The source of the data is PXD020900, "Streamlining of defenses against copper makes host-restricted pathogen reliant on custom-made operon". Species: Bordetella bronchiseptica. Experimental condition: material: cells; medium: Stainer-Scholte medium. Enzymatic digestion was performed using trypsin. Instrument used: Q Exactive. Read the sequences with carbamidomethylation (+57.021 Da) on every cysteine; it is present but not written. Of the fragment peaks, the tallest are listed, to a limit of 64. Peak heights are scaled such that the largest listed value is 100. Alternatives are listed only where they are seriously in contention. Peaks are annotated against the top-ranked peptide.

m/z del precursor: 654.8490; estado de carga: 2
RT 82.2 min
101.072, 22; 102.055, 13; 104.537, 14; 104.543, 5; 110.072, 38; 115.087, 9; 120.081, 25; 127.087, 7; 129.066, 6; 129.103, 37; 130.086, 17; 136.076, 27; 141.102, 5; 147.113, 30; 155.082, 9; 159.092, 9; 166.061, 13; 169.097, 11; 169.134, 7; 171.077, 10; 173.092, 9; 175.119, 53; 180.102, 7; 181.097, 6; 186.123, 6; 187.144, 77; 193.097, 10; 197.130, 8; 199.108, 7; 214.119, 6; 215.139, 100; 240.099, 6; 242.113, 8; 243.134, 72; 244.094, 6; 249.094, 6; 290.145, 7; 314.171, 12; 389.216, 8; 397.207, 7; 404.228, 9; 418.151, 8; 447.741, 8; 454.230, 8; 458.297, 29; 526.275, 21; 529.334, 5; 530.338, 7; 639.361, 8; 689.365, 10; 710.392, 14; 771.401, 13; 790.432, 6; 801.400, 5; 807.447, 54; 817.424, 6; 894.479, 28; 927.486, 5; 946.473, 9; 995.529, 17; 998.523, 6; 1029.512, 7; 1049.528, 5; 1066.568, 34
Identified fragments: 215.139 [a2], 243.134 [b2], 807.447 [y7], 175.119 [y1], 110.072 [immonium H], 1066.568 [y10], 894.479 [y8], 526.275 [y4], 995.529 [y9], 710.392 [y6], 102.055 [immonium E], 314.171 [b3], 169.097 [PA internal], 155.082 [AT-H2O internal], 404.228 [y7^2], 173.092 [AT internal], 389.216 [y3], 639.361 [y5], 447.741 [y8^2], 397.207 [b4-H2O], 290.145 [y2], 1049.528 [y10-NH3], 141.102 [PA-CO internal]
Call: LEATSPALHVDR
Confidence: high
Formula: C56H93N17O19
Theoretical neutral mass: 1307.6834 Da
Intensity explained: 51%
From protein: Peptidase, S9A/B/C family, catalytic domain protein (L490_2918, A0ABR4RBN1)
Position in protein: 556-567
Precursor neutral mass: 1307.683 Da
Order not fixed by the main ion series: L1-E2
Further peaks fit a co-eluting peptide: TLM[+15.9949]EQCAPTIK/2 at m/z 654.32, with 147.113 [y1], 458.297 [y4], 529.334 [y5], 689.365 [y6], 817.424 [y7], 946.473 [y8]